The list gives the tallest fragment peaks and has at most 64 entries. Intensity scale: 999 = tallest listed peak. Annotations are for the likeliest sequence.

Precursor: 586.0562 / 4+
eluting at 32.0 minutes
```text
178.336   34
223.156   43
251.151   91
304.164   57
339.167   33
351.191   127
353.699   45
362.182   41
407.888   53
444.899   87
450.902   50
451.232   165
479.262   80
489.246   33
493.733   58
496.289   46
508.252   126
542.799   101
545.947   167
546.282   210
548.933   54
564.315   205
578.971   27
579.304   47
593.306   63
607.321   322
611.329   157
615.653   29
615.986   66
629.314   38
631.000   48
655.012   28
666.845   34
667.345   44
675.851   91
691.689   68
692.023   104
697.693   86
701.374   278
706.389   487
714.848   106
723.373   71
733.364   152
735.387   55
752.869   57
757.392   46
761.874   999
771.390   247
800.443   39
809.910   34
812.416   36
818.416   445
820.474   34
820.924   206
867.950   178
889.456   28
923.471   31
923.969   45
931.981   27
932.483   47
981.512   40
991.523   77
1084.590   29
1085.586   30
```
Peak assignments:
* 304.164 = y2
* 451.232 = y3
* 564.315 = y4
* 701.374 = y5
* 351.191 = y5++
* 800.443 = y6
* 1084.590 = y9
* 542.799 = y9++
* 611.329 = y10++
* 407.888 = y10+++
* 675.851 = y11++
* 450.902 = y11+++
* 733.364 = y12++
* 489.246 = y12+++
* 761.874 = y13++
* 508.252 = y13+++
* 818.416 = y14++
* 545.947 = y14+++
* 867.950 = y15++
* 578.971 = y15+++
* 931.981 = y16++
* 981.512 = y17++
* 697.693 = y18+++
* 735.387 = y19+++
* 251.151 = b2
* 479.262 = b4
* 607.321 = b5
* 706.389 = b6
* 353.699 = b6++
* 991.523 = b9
* 629.314 = b11++
* 714.848 = b13++
* 771.390 = b14++
* 820.924 = b15++
* 889.456 = b16++
* 593.306 = b16+++
* 631.000 = b17+++
* 666.845 = y11-H2O++
* 752.869 = y13-H2O++
* 809.910 = y14-NH3++
* 923.471 = y16-NH3++
* 362.182 = b3-H2O
* 812.416 = b15-NH3++
* 223.156 = a2
* 546.282 = y14+++ isotope
* 579.304 = y15+++ isotope
* 667.345 = y11-H2O++ isotope
* 923.969 = y16-NH3++ isotope
* 932.483 = y16++ isotope
* 1085.586 = y9 isotope
Interpretation: HIEVQVIGDEHGNIVHLFER 0.99
Mods: none | Chemical formula: C104H161N31O31 | Backbone bonds with an ion: 17 of 19 | Organism: Staphylococcus aureus | Residues the ladder does not order: G12-N13, E19-R20

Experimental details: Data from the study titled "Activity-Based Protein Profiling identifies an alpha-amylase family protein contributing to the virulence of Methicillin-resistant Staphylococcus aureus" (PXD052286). The sample is from Staphylococcus aureus. Sample conditions: strain: USA300 JE2; material: cells; medium: tryptic soy agar with 100 mM MgCl2; time: 24 h growth; extract: streptavidin enrichment of probe-labelled proteins. Proteolysis was carried out with trypsin. Measured on LTQ Orbitrap (CID).